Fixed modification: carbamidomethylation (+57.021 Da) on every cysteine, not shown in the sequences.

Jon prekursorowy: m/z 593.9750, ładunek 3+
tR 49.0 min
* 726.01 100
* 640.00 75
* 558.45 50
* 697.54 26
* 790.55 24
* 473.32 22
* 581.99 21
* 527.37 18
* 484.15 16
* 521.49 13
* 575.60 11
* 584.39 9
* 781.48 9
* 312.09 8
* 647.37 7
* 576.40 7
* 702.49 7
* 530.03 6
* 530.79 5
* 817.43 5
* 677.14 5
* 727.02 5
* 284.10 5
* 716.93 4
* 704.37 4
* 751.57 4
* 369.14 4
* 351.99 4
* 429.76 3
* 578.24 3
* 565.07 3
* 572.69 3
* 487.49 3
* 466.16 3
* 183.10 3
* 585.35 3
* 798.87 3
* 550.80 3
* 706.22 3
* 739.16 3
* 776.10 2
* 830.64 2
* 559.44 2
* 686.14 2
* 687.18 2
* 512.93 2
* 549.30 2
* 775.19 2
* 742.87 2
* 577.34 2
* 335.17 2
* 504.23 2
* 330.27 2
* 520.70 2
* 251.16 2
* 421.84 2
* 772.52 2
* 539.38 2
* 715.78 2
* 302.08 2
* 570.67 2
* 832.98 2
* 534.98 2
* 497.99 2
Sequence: EAEGDYGLSRLSELIK
Reliability: near certain
Calculated mass: 1778.9050 Da
Error: -1.1 ppm
Bond coverage: 7 of 15
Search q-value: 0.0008
Source protein: Putative pre-16S rRNA nuclease (yrrK, O34634)
Location: 35-50
Measured neutral mass: 1778.903 Da
Peptide ends: one end was not made by the enzyme
Assigned peaks: {"y_13++": 726.01, "y_11++ or b_12++": 640.00, "y_10++": 558.45, "y_12++": 697.54, "y_14++": 790.55, "y_8++": 473.32, "y_14+++": 527.37, "b_5-H2O": 484.15, "y_14-H2O++": 781.48, "b_3-H2O": 312.09, "y_6": 702.49, "y_9++": 530.03, "b_4-H2O": 369.14, "b_2-H2O": 183.10, "b_3": 330.27}

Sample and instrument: Sampled organism(s): Bacillus subtilis subsp. subtilis str. 168. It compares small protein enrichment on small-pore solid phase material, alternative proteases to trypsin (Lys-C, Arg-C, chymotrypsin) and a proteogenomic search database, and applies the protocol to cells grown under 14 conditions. The sample: strain: 168 trp+; material: cells (intracellular proteins); extract: Lys-C digest; method: LTQ Orbitrap Elite, CID. The digestion used trypsin. Fragmentation | CID. Low-resolution MS/MS; allow 0.5 m/z on fragment masses.